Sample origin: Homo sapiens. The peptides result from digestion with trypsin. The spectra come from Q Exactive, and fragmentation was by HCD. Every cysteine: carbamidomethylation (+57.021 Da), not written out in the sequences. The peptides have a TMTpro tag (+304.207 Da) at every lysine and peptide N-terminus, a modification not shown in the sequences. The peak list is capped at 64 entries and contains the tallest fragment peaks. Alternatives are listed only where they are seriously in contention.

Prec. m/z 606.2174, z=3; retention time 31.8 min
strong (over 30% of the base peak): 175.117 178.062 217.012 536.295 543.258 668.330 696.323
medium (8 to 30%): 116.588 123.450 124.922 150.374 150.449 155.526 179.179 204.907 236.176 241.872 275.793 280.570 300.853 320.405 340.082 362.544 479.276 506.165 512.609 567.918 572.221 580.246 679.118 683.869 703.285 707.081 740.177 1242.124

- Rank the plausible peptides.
  SSGCCCCGGGS[Phospho]QR
Certainty: confident, 99%

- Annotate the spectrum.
  y1 = 175.117; b2 = 479.276; b3 = 536.295; b4 = 696.323; y6-H3PO4 = 543.258; y7-H3PO4 = 703.285